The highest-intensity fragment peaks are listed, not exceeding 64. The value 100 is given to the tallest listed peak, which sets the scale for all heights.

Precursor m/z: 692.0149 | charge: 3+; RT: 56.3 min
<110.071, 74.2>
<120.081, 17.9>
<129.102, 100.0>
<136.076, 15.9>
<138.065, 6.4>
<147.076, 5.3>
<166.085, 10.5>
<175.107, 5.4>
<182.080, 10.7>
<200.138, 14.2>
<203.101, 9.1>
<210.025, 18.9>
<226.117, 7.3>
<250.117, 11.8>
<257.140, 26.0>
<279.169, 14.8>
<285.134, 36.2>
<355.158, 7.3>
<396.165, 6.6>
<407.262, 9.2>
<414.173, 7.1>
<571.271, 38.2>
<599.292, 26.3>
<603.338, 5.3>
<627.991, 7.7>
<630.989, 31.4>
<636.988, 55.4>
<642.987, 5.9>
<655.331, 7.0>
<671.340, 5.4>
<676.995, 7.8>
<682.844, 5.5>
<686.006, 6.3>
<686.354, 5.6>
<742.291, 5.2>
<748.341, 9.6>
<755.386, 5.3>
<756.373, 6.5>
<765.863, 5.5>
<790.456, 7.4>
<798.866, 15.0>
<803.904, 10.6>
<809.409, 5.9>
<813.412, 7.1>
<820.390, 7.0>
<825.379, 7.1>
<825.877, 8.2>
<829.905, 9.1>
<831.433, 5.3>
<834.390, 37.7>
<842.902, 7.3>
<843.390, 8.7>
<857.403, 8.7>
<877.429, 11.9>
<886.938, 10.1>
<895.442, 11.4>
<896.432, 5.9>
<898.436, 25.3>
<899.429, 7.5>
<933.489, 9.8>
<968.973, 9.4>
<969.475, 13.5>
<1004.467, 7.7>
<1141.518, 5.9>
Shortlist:
1) HFEVNDRKDPQETAKLF: confident, 99%
Modified residues: none
Formula: C92H140N26O29
Explained intensity: 49%
Bonds covered: 9 of 16
Protein match: Major vault protein (MVP, Q14764)
Location: 546-562
Precursor neutral mass: 2073.023 Da
Peak annotations:
imm. H	110.071
imm. F	120.081
y1	166.085
internal AK	200.138
internal PQ	226.117
a2	257.140
y2	279.169
b2	285.134
internal PQE	355.158
b3-H2O	396.165
y3	407.262
b3	414.173
b9^2	571.271
internal PQETAK	655.331
prec-H2O^3	686.006
prec-NH3^3	686.354
b12^2	748.341
b13^2	798.866
b14-H2O^2	825.379
b14-NH3^2	825.877
b14^2	834.390
y15-NH3^2	886.938
y15^2	895.442
b15^2	898.436
y8	933.489
y16^2	968.973
y16^2 iso1	969.475
b9	1141.518

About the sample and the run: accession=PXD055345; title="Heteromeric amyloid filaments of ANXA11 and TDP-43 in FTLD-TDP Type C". Organism: Homo sapiens. Conditions of this sample: material: prefrontal cortex, sarkosyl-insoluble filament extract; clinical group: FTLD-TDP type C; extract: sarkosyl-insoluble, chymotrypsin digest; fraction: 4. Digestion: chymotrypsin. Fragmentation was carried out by HCD, with Q Exactive Plus as the instrument.